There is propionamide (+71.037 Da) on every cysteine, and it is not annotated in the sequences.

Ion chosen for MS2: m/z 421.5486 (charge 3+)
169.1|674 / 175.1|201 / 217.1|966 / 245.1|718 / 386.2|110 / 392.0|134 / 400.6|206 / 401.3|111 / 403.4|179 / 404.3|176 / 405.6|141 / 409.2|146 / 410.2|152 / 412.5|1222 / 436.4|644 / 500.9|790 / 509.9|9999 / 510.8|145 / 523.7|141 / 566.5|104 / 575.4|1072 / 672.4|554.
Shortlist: {"LMFATSHTQAR": 0.99}
PTMs: none; Molecular formula: C54H87N17O16S; Precursor error: +0.2 ppm; Neutral mass: 1261.624 Da
What each peak is:
175.1	y1
217.1	a2
245.1	b2
400.6	y7++
509.9	y9++
575.4	y10++

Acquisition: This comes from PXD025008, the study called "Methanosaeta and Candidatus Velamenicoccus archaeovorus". Conditions of this sample: run type: fraction series; organism: Methanosaeta and Candidatus Velamenicoccus archaeovorus (enrichment culture); material: cells; medium: methanogenic medium with limonene as carbon source; fraction: gel slice 10. Digestion protease: trypsin. Run on LTQ Orbitrap Velos, fragmented with CID. Fragment masses are of low resolution, good to about 0.5 m/z.